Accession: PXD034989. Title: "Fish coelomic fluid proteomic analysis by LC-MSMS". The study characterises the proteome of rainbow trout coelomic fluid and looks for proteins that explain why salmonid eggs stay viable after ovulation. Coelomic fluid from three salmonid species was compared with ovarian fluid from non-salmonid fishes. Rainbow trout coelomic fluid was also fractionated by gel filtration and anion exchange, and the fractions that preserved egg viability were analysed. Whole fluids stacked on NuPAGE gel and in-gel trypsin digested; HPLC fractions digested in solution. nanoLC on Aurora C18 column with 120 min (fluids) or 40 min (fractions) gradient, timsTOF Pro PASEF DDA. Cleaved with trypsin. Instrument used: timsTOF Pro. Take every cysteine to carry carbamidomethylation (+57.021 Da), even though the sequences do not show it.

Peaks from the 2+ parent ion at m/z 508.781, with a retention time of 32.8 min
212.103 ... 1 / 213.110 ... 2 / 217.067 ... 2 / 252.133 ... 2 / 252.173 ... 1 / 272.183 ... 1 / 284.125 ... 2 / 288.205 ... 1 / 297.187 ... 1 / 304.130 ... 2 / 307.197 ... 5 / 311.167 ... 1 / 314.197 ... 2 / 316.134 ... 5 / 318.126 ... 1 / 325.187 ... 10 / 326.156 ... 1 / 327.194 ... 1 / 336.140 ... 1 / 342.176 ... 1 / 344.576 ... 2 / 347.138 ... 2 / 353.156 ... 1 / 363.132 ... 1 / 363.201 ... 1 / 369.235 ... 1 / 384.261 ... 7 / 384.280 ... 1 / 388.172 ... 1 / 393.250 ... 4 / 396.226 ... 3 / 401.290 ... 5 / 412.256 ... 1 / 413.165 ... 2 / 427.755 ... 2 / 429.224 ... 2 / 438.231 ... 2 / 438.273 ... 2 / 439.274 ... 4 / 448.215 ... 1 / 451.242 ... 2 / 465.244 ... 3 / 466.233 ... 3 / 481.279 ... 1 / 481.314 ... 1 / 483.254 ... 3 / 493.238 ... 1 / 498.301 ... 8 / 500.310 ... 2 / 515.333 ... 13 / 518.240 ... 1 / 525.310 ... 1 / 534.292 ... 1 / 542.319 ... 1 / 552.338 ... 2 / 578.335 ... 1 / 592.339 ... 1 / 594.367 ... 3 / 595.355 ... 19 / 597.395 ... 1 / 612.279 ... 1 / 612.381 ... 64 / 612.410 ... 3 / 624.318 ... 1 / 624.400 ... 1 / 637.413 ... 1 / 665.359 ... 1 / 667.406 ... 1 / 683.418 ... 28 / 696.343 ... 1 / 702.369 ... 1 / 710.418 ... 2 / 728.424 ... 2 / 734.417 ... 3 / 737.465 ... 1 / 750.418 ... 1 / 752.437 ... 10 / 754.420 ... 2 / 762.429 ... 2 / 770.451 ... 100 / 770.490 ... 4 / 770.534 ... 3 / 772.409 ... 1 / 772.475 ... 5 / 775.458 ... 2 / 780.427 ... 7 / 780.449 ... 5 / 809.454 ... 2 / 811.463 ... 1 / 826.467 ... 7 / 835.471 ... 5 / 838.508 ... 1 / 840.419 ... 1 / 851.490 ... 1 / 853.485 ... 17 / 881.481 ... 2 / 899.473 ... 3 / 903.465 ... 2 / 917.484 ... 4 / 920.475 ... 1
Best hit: VM(+15.99)SAPNLLR
Probability: 0.99
Modifications: oxidation on M2
Theoretical neutral mass: 1015.5485 Da
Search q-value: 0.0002
Ion assignments: 212.103 int(PN), 288.205 y2, 316.134 b3-H2O, 325.187 int(PNL), 384.261 y3-NH3, 396.226 int(APNL), 401.290 y3, 438.231 b5-CH4SO, 438.273 int(PNLL), 498.301 y4-NH3, 515.333 y4, 595.355 y5-NH3, 612.381 y5, 665.359 b7-CH4SO, 683.418 y6, 752.437 y7-H2O, 770.451 y7, 853.485 y8-CH4SO, 899.473 y8-H2O, 917.484 y8